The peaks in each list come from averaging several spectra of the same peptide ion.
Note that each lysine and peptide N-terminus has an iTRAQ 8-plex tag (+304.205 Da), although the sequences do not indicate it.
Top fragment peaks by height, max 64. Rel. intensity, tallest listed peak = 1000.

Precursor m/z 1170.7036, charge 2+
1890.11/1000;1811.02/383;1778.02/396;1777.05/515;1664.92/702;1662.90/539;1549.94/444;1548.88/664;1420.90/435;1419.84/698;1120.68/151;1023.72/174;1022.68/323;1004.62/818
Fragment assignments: 1004.62 [y6] | 1419.84 [y10] | 1662.90 [y13 +GSV] | 1022.68 [b7] | 1548.88 [b12] | 1777.05 [b14 +DI] | 1890.11 [b15 +I] | 1023.72 [b7 13C] | 1420.90 [y10 13C] | 1549.94 [b12 13C] | 1778.02 [b14 13C]
Call: LIFGSVTAQDLVDIIK
Conf.: 0.90
Mods: only the fixed ones
Formula: C94[13C]14H182N24[15N]2O30
Monoisotopic mass: 2339.3926 Da
Source protein: Large ribosomal subunit protein bL9c (RPL9, P25864)
Location: 138-153
Protein's organism: Arabidopsis thaliana
Order not shown by the fragments: L1-F3, G4-V6, A8-D10, L11-V12, D13-I14

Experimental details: The sample material stems from Arabidopsis thaliana. Fragmentation was done with CID. Fragment tolerance: 0.5 m/z.